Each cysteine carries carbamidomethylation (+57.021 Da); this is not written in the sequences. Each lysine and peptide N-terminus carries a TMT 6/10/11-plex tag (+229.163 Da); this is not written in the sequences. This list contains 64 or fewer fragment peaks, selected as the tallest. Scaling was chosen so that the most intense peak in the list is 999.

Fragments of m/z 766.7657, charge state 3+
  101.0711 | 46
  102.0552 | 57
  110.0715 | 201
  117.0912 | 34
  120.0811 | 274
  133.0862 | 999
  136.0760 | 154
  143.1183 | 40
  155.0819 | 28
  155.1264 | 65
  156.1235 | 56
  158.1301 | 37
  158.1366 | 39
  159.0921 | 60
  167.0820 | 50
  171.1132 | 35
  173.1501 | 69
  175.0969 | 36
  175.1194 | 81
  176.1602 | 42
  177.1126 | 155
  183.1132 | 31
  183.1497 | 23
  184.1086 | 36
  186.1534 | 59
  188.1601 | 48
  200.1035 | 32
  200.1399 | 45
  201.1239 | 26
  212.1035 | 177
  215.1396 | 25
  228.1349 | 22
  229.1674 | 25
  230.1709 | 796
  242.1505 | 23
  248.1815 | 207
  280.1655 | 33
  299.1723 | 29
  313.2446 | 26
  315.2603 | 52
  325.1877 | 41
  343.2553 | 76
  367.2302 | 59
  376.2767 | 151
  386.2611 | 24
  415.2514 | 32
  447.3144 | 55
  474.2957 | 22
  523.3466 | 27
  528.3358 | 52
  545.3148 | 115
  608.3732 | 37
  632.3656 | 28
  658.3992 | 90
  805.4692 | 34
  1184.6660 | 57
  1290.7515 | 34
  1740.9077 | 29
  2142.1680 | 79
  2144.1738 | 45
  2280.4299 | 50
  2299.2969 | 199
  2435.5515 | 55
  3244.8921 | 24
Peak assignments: imm. E at 102.0552 | intact tag at 230.1709 | a1 at 315.2603 | b1 at 343.2553 | y1 at 376.2767 | y2 at 447.3144 | b2 at 474.2957 | b4 at 632.3656
First choice: LMSALESMCKELAK, 80%
Measured neutral mass: 2297.275 Da

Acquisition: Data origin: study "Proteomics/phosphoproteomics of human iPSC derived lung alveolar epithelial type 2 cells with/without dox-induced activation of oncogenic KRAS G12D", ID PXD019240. Sample: Homo sapiens. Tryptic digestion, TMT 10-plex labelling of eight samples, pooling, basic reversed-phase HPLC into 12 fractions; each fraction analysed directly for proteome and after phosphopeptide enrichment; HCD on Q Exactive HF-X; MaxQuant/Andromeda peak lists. Sample conditions: strain: iPSC line with NKX2-1 GFP and SFTPC tdTomato reporters; material: iPSC-derived alveolar epithelial type 2 cells; genotype: doxycycline-inducible KRAS G12D in AAVS1; extract: whole proteome; tmt mix: doxycycline vs vehicle. Digestion of the proteins employed trypsin. Spectrometer: Q Exactive HF-X. Multiply charged fragments may be listed at their singly charged m/z, since the data were charge-deconvoluted.